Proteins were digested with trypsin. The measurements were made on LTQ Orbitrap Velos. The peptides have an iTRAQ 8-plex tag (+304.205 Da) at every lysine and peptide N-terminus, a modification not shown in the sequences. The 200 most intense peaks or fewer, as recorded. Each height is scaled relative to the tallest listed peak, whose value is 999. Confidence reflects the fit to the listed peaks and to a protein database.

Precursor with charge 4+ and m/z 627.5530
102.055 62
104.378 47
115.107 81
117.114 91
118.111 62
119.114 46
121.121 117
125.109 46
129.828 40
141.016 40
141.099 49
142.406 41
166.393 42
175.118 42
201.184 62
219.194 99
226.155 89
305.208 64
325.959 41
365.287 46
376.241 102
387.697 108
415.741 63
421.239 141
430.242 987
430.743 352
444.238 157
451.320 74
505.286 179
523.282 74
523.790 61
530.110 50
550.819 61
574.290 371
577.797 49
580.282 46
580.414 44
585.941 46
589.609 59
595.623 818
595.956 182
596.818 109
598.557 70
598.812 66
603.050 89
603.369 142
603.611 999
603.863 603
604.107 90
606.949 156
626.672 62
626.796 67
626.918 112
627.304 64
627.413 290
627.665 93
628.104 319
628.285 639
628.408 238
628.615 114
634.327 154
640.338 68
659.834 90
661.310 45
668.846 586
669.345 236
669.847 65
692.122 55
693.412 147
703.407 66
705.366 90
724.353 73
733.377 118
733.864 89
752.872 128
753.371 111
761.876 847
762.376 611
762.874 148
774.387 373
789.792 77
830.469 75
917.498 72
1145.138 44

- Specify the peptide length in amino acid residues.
  Residues: 18.

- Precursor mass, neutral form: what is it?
  Neutral mass = 4 × (m/z − 1.00728) = 2506.183 Da.

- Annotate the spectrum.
  y1 +K (451.32), y4 +GAN (693.41), y5 +H (830.47), y5²⁺ (415.74), y6 +S (917.50), y7²⁺ +Q (523.28), y8²⁺ +F (596.82), y9²⁺ +S (640.34), y10²⁺ +G (668.85), y11²⁺ +E (733.38), y12²⁺ +G (761.88), b1 +A (376.24), b2 +E (505.29), b3 +E (634.33), b4 +A (705.37), y10-H2O²⁺ (659.83), y11-H2O²⁺ (724.35), y12-H2O²⁺ (752.87), b5-H3PO4 (774.39), p-H3PO4⁴⁺ (603.05), E immonium (102.06), intact tag (305.21), reporter (115.11), reporter (117.11), reporter (118.11), reporter (119.11), reporter (121.12), y10²⁺ M+1 (669.35), y10²⁺ M+2 (669.85), y12-H2O²⁺ M+1 (753.37), y12²⁺ M+1 (762.38), y12²⁺ M+2 (762.87)

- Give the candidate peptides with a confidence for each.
  AEEAS(ph)LGEGSFQSHGANK
Match confidence: 99%

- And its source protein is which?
  PH domain-containing protein (PTTT1_LOCUS25338, A0A8J9X2X6), residues 639 to 656.

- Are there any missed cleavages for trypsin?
  Missed sites: 0.

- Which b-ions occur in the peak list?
  b1, b2, b3 and b4.